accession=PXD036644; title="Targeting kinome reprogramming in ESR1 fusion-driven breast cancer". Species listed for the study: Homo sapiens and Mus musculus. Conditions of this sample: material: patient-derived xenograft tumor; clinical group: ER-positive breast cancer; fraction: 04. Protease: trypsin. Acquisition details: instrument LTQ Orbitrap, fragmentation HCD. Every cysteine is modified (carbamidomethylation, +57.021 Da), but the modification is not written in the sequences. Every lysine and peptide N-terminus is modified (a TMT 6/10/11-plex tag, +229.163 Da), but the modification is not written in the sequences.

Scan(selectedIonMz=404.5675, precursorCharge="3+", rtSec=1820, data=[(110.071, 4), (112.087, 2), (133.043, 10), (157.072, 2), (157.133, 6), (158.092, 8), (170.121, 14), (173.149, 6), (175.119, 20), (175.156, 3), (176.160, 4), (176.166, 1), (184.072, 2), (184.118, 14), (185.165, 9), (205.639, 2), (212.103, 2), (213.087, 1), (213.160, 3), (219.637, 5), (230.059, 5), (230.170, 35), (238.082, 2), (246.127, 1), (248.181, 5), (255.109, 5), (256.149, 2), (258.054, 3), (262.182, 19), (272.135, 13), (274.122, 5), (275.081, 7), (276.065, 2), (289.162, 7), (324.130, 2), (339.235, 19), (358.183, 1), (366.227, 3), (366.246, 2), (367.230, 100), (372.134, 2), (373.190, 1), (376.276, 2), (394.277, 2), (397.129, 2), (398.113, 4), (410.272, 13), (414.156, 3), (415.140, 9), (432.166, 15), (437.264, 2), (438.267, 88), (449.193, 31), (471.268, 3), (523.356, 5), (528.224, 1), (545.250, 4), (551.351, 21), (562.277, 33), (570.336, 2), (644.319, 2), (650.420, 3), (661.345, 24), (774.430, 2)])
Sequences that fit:
1) HAIVICNR (confidence 99%)
Calculated monoisotopic mass: 1210.6808 Da | Explained intensity: 80% | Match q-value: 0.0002
Annotated peaks:
  175.12 y_1
  289.16 y_2
  449.19 y_3
  562.28 y_4
  661.35 y_5
  774.43 y_6
  367.23 b_1
  184.12 b_1 2+
  438.27 b_2
  219.64 b_2 2+
  551.35 b_3
  650.42 b_4
  158.09 y_1-NH3
  272.14 y_2-NH3
  432.17 y_3-NH3
  545.25 y_4-NH3
  644.32 y_5-NH3
  339.24 a_1
  410.27 a_2
  523.36 a_3
  185.17 int. IV-CO
  213.16 int. IV
  246.13 int. IC-CO
  274.12 int. IC
  275.08 int. CN
  373.19 int. VIC
  110.07 imm. H
  112.09 imm. R-NH3
  133.04 imm. C(cam)
  230.17 intact tag